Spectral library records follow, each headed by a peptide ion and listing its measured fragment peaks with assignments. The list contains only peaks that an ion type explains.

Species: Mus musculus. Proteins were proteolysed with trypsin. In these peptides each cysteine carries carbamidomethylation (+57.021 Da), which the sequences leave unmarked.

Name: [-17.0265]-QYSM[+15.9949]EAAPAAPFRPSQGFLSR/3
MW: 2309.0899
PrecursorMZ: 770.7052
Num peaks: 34
120.08 8 immonium F
136.08 7 immonium Y
157.10 3 int. PS-CO
169.10 4 int. AP
175.12 7 y1
185.09 3 int. PS
217.06 3 int. SM[+15.9949]-H2O
235.07 4 int. SM[+15.9949]
240.13 4 int. AAP
277.09 7 int. M[+15.9949]E
344.12 3 b3-H2O
348.12 5 int. M[+15.9949]EA
362.13 5 b3
364.12 9 int. SM[+15.9949]E
435.15 4 int. SM[+15.9949]EA
491.16 12 b4-H2O
509.17 6 b4
620.20 2 b5-H2O
637.84 3 y11-NH3^2
638.21 17 b5
645.25 4 b6-CH4SO
646.35 15 y11^2
681.87 5 y12^2
709.24 9 b6
717.38 2 y13^2
749.37 4 parent-CH4SO^3
757.40 4 y14-NH3^2
765.91 100 y14^2
801.43 42 y15^2
836.95 29 y16^2
891.47 4 y8
892.46 5 y17-H2O^2
901.47 17 y17^2
1274.66 4 y11-NH3
Probability: 99%

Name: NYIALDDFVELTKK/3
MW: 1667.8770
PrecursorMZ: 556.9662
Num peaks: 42
120.08 43 immonium F
129.10 25 y1-H2O
130.09 8 y1-NH3
136.08 68 immonium Y
147.11 13 y1
157.13 51 int. IA-CO
185.13 40 int. IA
201.12 8 int. LD-CO
215.14 4 int. LT
229.12 9 int. LD
230.15 10 int. TK
249.16 11 int. YI-CO
250.12 100 a2
261.09 4 b2-NH3
275.21 11 y2
277.15 4 int. YI
278.11 25 b2
300.15 7 int. ALD
344.14 7 int. LDD
376.25 15 y3
378.13 5 int. DDF
391.20 17 b3
415.18 6 int. ALDD
432.76 4 y7^2
462.23 3 b4
477.20 3 int. DDFV
489.34 16 y4
490.28 6 y8^2
491.21 5 int. LDDF
547.79 13 y9^2
600.37 5 y5-H2O
604.33 17 y10^2
618.38 27 y5
639.85 27 y11^2
696.39 8 y12^2
717.45 24 y6
864.52 15 y7
979.54 12 y8
1076.57 6 y9-H2O
1094.57 38 y9
1207.66 14 y10
1278.70 8 y11
Probability: 99%

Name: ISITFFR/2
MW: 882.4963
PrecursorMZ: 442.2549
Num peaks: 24
112.09 3 immonium R-NH3
120.08 20 immonium F
158.09 5 y1-NH3
173.13 32 a2
175.12 25 y1
183.11 5 b2-H2O
187.14 6 int. IT-CO
197.13 2 int. IT-H2O
201.12 24 b2
215.14 4 int. IT
221.13 2 int. TF-CO
249.12 2 int. TF
296.20 3 b3-H2O
305.16 11 y2-NH3
322.19 5 y2
452.23 6 y3-NH3
469.26 17 y3
552.29 2 y4-H2O
553.27 4 y4-NH3
570.30 60 y4
666.36 2 y5-NH3
683.39 56 y5
752.41 9 y6-H2O
770.42 100 y6
Probability: 99%

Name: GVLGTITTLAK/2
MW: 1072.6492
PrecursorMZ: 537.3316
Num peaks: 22
129.10 100 a2
130.09 13 y1-NH3
143.12 13 int. LG-CO
147.11 22 y1
157.10 30 b2
171.11 8 int. LG
187.14 11 int. TI-CO
215.14 8 int. TI
218.15 10 y2
270.18 5 b3
331.23 7 y3
365.23 8 y7-H2O^2
393.74 10 y8-H2O^2
432.28 7 y4
450.28 12 y9-H2O^2
533.33 25 y5
646.41 15 y6
747.46 14 y7
786.47 15 y8-H2O
804.48 58 y8
899.56 8 y9-H2O
917.57 22 y9
Probability: 99%

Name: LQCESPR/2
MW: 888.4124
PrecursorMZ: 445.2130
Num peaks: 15
102.06 5 immonium E
158.09 5 y1-NH3
175.12 36 y1
225.12 12 b2-NH3
242.15 17 b2
255.14 8 y2-NH3
272.17 11 y2
324.64 4 y5^2
359.20 19 y3
379.67 24 y6-H2O^2
402.18 4 b3
488.25 19 y4
648.28 100 y5
759.31 25 y6-NH3
776.33 12 y6
Probability: 99%